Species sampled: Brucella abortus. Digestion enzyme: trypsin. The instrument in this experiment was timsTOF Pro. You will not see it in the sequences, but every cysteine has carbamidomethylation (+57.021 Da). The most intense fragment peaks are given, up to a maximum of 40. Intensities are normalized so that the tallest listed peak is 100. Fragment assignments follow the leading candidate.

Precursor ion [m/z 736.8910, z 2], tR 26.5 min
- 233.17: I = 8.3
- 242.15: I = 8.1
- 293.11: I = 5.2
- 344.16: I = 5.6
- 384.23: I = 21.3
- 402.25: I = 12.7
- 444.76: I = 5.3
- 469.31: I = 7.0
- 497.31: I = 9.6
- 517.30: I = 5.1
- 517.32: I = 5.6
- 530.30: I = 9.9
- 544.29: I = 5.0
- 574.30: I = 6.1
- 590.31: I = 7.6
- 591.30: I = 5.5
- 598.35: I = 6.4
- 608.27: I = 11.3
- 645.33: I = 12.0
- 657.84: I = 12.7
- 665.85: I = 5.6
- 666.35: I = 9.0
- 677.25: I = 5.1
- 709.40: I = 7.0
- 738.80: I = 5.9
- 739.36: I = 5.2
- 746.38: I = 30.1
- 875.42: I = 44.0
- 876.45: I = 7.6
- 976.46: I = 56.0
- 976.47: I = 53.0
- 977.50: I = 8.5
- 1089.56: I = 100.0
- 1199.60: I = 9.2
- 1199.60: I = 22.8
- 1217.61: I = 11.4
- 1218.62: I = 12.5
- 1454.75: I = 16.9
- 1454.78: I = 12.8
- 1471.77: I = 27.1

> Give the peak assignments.
402.25 y4, 530.30 y5, 645.33 y6, 746.38 y7, 875.42 y8, 976.47 y9, 1089.56 y10, 1217.61 y11, 665.85 y12(2+), 384.23 b4, 497.31 b5, 598.35 b6, 1199.60 y11-H2O, 709.40 b7-H2O, 469.31 a5, 242.15 LQ internal, 666.35 y12(2+)+i, 1218.62 y11+i

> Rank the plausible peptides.
AALQLTETDQGVAR (prob. 0.99)

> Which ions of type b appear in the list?
b4, b5 and b6.

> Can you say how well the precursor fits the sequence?
m/z calculated: 736.8888. Resulting error: +3.0 ppm.

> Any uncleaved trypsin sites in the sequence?
Missed sites: 0.